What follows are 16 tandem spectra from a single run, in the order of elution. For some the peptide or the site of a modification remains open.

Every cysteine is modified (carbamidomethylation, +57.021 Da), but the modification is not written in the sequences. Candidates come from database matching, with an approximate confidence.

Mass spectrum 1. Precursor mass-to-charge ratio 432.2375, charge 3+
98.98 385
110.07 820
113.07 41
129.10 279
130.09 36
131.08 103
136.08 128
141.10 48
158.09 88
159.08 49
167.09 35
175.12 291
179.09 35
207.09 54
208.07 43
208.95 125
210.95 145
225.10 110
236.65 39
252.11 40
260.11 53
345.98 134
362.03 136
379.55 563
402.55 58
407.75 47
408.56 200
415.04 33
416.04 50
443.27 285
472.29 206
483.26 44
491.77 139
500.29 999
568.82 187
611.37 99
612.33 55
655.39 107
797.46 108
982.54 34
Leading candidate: ASHNASVRPTVR
Assignment confidence: very high, 99%
Mods: none | Chemical formula: C53H91N21O17 | Precursor error: +0.4 ppm | Share of listed intensity explained: 70%
Assigned peaks: {"imm(H)": 110.07, "a2": 131.08, "y1-NH3": 158.09, "b2": 159.08, "y1": 175.12, "SH-H2O internal": 207.09, "SH internal": 225.10, "y4++": 236.65, "HN internal": 252.11, "y10+++": 379.55, "y7++": 407.75, "y11+++": 408.56, "y8++": 443.27, "y4": 472.29, "y9-NH3++": 491.77, "y9++": 500.29, "y10++": 568.82, "y5-NH3": 611.37, "y11++": 612.33, "y7-NH3": 797.46, "y9-NH3": 982.54}

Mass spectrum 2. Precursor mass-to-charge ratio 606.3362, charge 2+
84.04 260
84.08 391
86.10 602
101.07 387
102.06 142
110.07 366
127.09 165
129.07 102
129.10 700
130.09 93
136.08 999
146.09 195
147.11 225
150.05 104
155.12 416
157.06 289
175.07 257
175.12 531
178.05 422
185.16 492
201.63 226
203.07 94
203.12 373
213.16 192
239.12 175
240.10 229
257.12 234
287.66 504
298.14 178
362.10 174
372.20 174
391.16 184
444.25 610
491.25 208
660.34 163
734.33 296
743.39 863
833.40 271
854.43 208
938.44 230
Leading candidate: IVQQPTTPAEK
Assignment confidence: high, 90%
Mods: none | Chemical formula: C53H90N14O18 | Precursor error: +1.7 ppm | Share of listed intensity explained: 45%
Assigned peaks: {"imm(E-H2O)": 84.04, "imm(K-NH3)": 84.08, "imm(L/I)": 86.10, "imm(Q)": 101.07, "imm(E)": 102.06, "y1-H2O": 129.10, "y1-NH3": 130.09, "y1": 147.11, "a2": 185.16, "b2": 213.16, "PAE internal": 298.14, "y7++": 372.20, "y4": 444.25, "y9-H2O++": 491.25, "y7": 743.39, "y8-NH3": 854.43}

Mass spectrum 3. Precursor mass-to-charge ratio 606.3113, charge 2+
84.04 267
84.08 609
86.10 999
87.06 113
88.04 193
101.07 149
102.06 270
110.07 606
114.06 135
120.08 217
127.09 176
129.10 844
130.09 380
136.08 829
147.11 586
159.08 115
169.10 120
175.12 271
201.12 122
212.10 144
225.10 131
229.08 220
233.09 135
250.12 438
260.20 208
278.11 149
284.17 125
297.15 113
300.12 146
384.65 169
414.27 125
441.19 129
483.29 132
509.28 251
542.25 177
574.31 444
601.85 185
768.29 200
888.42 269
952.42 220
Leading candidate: ERGDYM(ox)LAIK
Assignment confidence: high, 90%
Mods: oxidation on M6 | Chemical formula: C52H86N14O17S | Precursor error: +5.3 ppm | Share of listed intensity explained: 57%
Assigned peaks: {"imm(E-H2O)": 84.04, "imm(K-NH3)": 84.08, "imm(L/I)": 86.10, "imm(D)": 88.04, "a1": 102.06, "y1-H2O": 129.10, "y1-NH3": 130.09, "imm(Y)": 136.08, "y1": 147.11, "y2": 260.20, "b6++": 384.65, "b7++": 441.19, "precursor-CH4SO++": 574.31, "b6": 768.29, "b8": 952.42}

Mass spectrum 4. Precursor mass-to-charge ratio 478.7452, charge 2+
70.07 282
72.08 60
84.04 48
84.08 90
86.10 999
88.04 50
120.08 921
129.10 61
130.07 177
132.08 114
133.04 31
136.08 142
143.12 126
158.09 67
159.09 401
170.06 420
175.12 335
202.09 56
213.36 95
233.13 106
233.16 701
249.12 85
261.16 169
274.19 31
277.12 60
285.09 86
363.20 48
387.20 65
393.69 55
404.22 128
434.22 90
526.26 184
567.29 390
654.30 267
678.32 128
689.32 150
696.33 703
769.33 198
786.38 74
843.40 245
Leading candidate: LFEYTQR
Assignment confidence: very high, 99%
Mods: none | Chemical formula: C44H65N11O13 | Precursor error: -0.5 ppm | Share of listed intensity explained: 61%
Assigned peaks: {"imm(E-H2O)": 84.04, "imm(L/I)": 86.10, "imm(F)": 120.08, "imm(Y)": 136.08, "y1-NH3": 158.09, "y1": 175.12, "a2": 233.16, "FE-CO internal": 249.12, "b2": 261.16, "FE internal": 277.12, "y3-NH3": 387.20, "y3": 404.22, "y4": 567.29, "y5-H2O": 678.32, "y5": 696.33, "y6": 843.40}

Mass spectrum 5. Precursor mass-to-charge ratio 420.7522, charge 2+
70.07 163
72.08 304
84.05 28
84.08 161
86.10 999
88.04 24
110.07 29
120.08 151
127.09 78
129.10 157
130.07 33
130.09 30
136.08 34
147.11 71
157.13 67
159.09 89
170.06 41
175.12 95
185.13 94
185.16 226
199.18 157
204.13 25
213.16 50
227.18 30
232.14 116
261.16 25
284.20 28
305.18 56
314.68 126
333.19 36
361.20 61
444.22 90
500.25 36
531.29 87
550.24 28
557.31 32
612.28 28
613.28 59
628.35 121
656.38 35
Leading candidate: LAVLPDGR
Assignment confidence: very high, 98%
Mods: none | Chemical formula: C37H65N11O11 | Precursor error: +4.0 ppm | Share of listed intensity explained: 57%
Assigned peaks: {"imm(P)": 70.07, "imm(V)": 72.08, "imm(L/I)": 86.10, "imm(D)": 88.04, "a2": 157.13, "y1": 175.12, "b2": 185.13, "VL-CO internal": 185.16, "VL internal": 213.16, "y2": 232.14, "b3": 284.20, "y4": 444.22, "y5": 557.31, "y6": 656.38}

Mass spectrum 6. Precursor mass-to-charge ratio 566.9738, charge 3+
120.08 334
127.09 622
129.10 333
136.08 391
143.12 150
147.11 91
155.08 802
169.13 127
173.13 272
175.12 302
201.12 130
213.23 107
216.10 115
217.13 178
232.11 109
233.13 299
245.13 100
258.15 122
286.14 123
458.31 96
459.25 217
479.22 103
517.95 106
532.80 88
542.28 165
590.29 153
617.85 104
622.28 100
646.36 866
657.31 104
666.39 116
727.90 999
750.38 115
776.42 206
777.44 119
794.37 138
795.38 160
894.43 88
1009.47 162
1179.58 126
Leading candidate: FPYGGLNAGRPVTPPR
Assignment confidence: high, 90%
Mods: none | Chemical formula: C78H119N23O20 | Precursor error: -0.4 ppm | Share of listed intensity explained: 46%
Assigned peaks: {"imm(F)": 120.08, "imm(Y)": 136.08, "VT-CO internal": 173.13, "y1": 175.12, "VT internal": 201.12, "a2": 217.13, "b2": 245.13, "y15+++": 517.95, "y10++": 532.80, "y12++": 617.85, "y13++": 646.36, "y6": 666.39, "y14++": 727.90, "y15++": 776.42}

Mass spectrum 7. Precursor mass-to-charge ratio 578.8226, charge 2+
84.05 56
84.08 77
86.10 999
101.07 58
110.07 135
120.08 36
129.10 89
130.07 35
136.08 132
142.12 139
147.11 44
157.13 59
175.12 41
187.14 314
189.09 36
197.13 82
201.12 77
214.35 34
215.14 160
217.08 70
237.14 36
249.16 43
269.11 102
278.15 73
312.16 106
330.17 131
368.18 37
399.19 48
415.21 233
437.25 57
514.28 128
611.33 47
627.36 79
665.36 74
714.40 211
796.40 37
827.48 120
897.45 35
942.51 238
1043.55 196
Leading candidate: ITDLSIVHMK
Assignment confidence: very high, 99%
Mods: none | Chemical formula: C51H89N13O15S | Precursor error: -1.3 ppm | Share of listed intensity explained: 81%
Assigned peaks: {"imm(K-NH3)": 84.08, "imm(L/I)": 86.10, "imm(H)": 110.07, "y1-H2O": 129.10, "y1": 147.11, "a2": 187.14, "TD-CO internal": 189.09, "b2-H2O": 197.13, "LS internal": 201.12, "b2": 215.14, "TD internal": 217.08, "VH internal": 237.14, "HM internal": 269.11, "y2": 278.15, "b3-H2O": 312.16, "b3": 330.17, "VHM internal": 368.18, "y3": 415.21, "SIVH internal": 437.25, "y4": 514.28, "y5": 627.36, "y6": 714.40, "y7": 827.48, "y8": 942.51, "y9": 1043.55}

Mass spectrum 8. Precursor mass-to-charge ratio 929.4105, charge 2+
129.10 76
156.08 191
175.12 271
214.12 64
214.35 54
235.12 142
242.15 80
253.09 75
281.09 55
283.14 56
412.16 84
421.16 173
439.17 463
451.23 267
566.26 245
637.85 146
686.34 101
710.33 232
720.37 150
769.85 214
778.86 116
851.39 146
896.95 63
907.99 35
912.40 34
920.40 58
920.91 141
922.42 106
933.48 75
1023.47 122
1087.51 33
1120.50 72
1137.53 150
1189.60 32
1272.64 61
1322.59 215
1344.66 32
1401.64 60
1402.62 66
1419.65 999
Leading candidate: WDHPGQNTAGLDDFER
Assignment confidence: very high, 99%
Mods: none | Chemical formula: C80H112N24O28 | Precursor error: -0.7 ppm | Share of listed intensity explained: 78%
Assigned peaks: {"y1": 175.12, "HP internal": 235.12, "AGL internal": 242.15, "DH internal": 253.09, "PGQ internal": 283.14, "b3-H2O": 421.16, "b3": 439.17, "y3": 451.23, "y4": 566.26, "y13++": 710.33, "y14-H2O++": 769.85, "y14++": 778.86, "y7": 851.39, "precursor-H2O++": 920.40, "precursor-NH3++": 920.91, "y8": 922.42, "y9": 1023.47, "y10-NH3": 1120.50, "y10": 1137.53, "y12": 1322.59, "y13-H2O": 1401.64, "y13-NH3": 1402.62, "y13": 1419.65}

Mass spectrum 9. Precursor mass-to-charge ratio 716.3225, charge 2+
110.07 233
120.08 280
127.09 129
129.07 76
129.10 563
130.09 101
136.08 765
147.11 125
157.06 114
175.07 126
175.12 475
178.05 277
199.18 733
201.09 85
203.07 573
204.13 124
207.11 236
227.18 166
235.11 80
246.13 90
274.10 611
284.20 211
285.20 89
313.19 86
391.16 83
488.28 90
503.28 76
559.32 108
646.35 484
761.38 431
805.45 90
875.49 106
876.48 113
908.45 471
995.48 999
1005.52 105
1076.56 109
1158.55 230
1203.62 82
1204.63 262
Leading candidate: SDAYSFDSAALER
Assignment confidence: very high, 99%
Mods: none | Chemical formula: C61H90N16O24 | Precursor error: -0.7 ppm | Share of listed intensity explained: 58%
Assigned peaks: {"imm(F)": 120.08, "imm(Y)": 136.08, "a2": 175.07, "y1": 175.12, "b2": 203.07, "AY-CO internal": 207.11, "AY internal": 235.11, "b3": 274.10, "y4": 488.28, "y5": 559.32, "y6": 646.35, "y7": 761.38, "y8": 908.45, "y9": 995.48, "y10": 1158.55}

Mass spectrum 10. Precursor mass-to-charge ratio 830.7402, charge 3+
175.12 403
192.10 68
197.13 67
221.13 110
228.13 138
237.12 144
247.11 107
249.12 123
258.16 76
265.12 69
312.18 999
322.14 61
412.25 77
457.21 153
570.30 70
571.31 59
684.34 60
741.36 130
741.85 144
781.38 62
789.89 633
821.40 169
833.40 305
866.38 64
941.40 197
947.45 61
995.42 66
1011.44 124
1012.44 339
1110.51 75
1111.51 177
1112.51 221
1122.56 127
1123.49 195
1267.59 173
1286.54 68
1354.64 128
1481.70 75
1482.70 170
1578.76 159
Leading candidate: YTYGINISPPFDSTIHKEDHR
Assignment confidence: high, 90%
Mods: none | Chemical formula: C112H164N30O35 | Precursor error: +0.5 ppm | Share of listed intensity explained: 55%
Assigned peaks: {"y1": 175.12, "IN internal": 228.13, "a2": 237.12, "b2-H2O": 247.11, "b2": 265.12, "y2": 312.18, "TYG internal": 322.14, "y5": 684.34, "y12++": 741.36, "y13-NH3++": 781.38, "y13++": 789.89, "y6": 821.40, "y14++": 833.40, "y9": 1122.56, "y12": 1481.70, "y13": 1578.76}

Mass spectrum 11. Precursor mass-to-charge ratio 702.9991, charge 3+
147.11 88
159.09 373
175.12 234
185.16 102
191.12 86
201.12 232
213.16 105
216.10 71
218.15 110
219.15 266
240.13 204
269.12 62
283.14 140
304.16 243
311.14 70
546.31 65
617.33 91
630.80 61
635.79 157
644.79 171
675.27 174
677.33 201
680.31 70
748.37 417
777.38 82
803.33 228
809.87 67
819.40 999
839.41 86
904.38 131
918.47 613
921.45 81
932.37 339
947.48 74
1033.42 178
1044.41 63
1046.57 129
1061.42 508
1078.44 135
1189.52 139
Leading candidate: ERMEEQEEKVAAMLEER
Assignment confidence: very high, 99%
Mods: none | Chemical formula: C85H143N25O33S2 | Precursor error: +1.6 ppm | Share of listed intensity explained: 65%
Assigned peaks: {"y1": 175.12, "b2-NH3": 269.12, "y2": 304.16, "b10-H2O++": 635.79, "b10++": 644.79, "b5": 675.27, "y5": 677.33, "b11++": 680.31, "y6": 748.37, "b6": 803.33, "y7": 819.40, "a7": 904.38, "y8": 918.47, "b7": 932.37, "a8": 1033.42, "y9": 1046.57, "b8": 1061.42, "b9": 1189.52}

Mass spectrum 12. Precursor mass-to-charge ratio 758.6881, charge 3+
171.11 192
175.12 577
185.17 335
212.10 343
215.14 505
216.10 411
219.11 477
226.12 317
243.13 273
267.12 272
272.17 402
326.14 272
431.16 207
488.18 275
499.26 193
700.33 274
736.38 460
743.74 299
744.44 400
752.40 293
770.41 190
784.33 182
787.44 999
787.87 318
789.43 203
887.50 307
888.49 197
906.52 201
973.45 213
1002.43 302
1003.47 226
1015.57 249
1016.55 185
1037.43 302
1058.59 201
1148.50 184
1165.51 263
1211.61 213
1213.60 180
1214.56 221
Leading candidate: LVGPM(ox)ADPQALQDEFM(ox)SQHK
Assignment confidence: low, 60%
Assigned peaks: {"a2": 185.17, "y4": 499.26, "b7": 700.33, "y13++": 787.87, "y8": 1037.43}

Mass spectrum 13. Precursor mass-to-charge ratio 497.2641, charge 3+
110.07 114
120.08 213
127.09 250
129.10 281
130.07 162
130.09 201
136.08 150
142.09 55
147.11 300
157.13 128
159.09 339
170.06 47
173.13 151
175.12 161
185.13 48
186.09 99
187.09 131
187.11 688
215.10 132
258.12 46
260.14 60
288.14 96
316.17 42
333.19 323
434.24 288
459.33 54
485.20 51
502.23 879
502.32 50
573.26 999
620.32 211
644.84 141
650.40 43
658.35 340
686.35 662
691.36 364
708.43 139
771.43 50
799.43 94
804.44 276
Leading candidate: RTEDAIIAWTWK
Assignment confidence: very high, 99%
Mods: none | Chemical formula: C69H104N18O19 | Precursor error: -1.4 ppm | Share of listed intensity explained: 69%
Assigned peaks: {"y1-H2O": 129.10, "y1-NH3": 130.09, "y1": 147.11, "AI-CO internal": 157.13, "imm(W)": 159.09, "AI internal": 185.13, "AW internal": 258.12, "WT-CO internal": 260.14, "WT internal": 288.14, "y2-NH3": 316.17, "y2": 333.19, "y3": 434.24, "b4-NH3": 485.20, "b4": 502.23, "b5": 573.26, "y4": 620.32, "a6": 658.35, "b6": 686.35, "y5": 691.36, "a7": 771.43, "b7": 799.43, "y6": 804.44}

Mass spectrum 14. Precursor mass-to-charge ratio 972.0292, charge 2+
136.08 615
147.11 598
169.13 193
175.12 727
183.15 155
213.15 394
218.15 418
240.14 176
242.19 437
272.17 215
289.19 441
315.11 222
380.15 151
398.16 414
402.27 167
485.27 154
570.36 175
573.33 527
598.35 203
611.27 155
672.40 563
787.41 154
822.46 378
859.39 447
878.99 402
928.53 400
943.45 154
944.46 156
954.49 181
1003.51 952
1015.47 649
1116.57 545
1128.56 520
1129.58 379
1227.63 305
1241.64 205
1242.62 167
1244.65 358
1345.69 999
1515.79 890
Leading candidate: ADLKGLTQISEDVGNLAAK
Assignment confidence: very high, 99%
Mods: none | Chemical formula: C83H143N23O30 | Precursor error: +3.5 ppm | Share of listed intensity explained: 55%
Assigned peaks: {"y1": 147.11, "y2": 218.15, "LK internal": 242.19, "y3": 289.19, "y4": 402.27, "b5": 485.27, "a6": 570.36, "y6": 573.33, "b6": 598.35, "y7": 672.40, "y16++": 822.46, "y17++": 878.99, "y10": 1003.51, "y11": 1116.57, "y12-NH3": 1227.63, "y12": 1244.65, "y13": 1345.69, "y15": 1515.79}

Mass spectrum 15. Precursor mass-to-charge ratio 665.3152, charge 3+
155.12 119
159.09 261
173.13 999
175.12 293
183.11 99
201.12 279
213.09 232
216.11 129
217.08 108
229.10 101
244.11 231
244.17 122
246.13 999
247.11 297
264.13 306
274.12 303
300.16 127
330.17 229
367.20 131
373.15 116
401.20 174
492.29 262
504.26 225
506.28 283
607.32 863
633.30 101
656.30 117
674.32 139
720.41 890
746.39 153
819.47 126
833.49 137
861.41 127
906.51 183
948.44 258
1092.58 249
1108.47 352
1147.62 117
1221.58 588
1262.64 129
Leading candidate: CLTDLAVLCSDLEHYGK
Assignment confidence: very high, 99%
Mods: only the fixed ones | Chemical formula: C85H136N22O29S2 | Precursor error: -2.4 ppm | Share of listed intensity explained: 30%
Assigned peaks: {"a2": 246.13, "b2": 274.12, "DLA internal": 300.16, "LTD internal": 330.17, "y3": 367.20, "TDLA internal": 401.20, "y4": 504.26, "y5": 633.30, "b6-H2O": 656.30, "b6": 674.32, "y7": 861.41, "y8": 948.44, "y9": 1108.47}

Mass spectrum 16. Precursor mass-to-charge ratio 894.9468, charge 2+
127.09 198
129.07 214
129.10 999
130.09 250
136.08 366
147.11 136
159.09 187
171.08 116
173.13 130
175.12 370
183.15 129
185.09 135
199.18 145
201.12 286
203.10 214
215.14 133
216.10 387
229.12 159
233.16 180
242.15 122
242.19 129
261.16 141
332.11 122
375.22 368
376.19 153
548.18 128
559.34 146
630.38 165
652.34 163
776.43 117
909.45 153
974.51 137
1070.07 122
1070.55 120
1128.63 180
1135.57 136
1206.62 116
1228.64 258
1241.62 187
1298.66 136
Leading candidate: TTDDDIEQQLAALKDL
Assignment confidence: high, 90%
Mods: none | Chemical formula: C75H125N19O31 | Precursor error: +0.1 ppm | Share of listed intensity explained: 19%
Assigned peaks: {"b2-H2O": 185.09, "b2": 203.10, "y2-H2O": 229.12, "y3": 375.22, "b5": 548.18, "y5": 559.34, "y6": 630.38, "y10": 1128.63}

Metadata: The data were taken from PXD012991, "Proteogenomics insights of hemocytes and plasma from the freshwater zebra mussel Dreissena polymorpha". Biological source: Dreissena polymorpha. Digestion of the proteins employed trypsin. The peptides were measured on Q Exactive.